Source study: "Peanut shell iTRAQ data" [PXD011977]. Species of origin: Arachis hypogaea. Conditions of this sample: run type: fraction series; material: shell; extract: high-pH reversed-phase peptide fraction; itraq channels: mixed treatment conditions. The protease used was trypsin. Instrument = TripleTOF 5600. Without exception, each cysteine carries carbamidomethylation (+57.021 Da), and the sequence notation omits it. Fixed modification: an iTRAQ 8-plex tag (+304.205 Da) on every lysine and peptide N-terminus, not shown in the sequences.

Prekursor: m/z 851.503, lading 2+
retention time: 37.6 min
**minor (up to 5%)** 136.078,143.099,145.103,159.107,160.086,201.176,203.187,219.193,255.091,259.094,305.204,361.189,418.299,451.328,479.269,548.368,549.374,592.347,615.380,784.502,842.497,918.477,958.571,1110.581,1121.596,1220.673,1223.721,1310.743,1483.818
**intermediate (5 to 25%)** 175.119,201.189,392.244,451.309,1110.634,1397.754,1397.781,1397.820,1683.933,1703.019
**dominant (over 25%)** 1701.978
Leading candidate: SSLYYVNLVAIR
Estimated probability: 90%
Intensity explained: 55%
Bonds covered: 5 of 11
Measured neutral mass: 1700.991 Da
Fragment assignments:
y1	175.12
y7	784.50
y9	1110.63
y10	1223.72
y11	1310.74
b1	392.24
b2	479.27
b5	918.48
b10-NH3	1397.75
precursor-H2O^2	842.50
precursor	1701.98
imm Y	136.08